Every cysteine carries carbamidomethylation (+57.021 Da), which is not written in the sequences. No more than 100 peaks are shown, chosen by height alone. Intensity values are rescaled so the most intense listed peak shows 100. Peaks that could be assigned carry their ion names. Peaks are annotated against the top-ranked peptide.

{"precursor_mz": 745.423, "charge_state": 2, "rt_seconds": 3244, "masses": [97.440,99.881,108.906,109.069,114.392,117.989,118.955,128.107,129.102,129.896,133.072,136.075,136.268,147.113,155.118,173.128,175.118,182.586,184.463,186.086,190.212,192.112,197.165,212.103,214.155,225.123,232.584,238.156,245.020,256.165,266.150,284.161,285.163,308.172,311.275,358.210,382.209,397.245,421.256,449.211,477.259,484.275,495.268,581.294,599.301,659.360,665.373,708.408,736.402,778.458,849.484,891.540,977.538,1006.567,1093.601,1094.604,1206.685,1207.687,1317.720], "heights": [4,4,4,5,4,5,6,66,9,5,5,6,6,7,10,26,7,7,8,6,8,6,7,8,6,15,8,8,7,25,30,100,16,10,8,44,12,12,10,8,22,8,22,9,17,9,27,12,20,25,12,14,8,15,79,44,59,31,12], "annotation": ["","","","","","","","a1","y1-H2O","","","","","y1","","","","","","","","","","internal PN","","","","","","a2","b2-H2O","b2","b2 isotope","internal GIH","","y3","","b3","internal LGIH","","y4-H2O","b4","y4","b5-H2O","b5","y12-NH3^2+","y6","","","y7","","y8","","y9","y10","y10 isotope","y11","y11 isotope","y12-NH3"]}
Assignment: (ac)-IQISDLLGIHPNK, probability 0.85; or something unlisted, probability 0.15
Mods: acetylation on the N-terminus
Elemental formula: C67H112N18O20
Theoretical neutral mass: 1488.8300 Da
Matched intensity: 74%
Cleavages seen: 9 of 12
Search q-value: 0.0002
Order not fixed by the main ion series: I1-Q2, G8-I9, P11-N12

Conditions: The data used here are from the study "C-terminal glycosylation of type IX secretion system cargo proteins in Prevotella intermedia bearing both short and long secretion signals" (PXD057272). This one is from Prevotella intermedia ATCC 25611 = DSM 20706. The sample: strain: ATCC 25611; medium: brain-heart infusion and tryptic soy broth with hemin, vitamin K and cysteine; time: 24 h growth. Proteolysis: trypsin. Instrument: Orbitrap Fusion Lumos.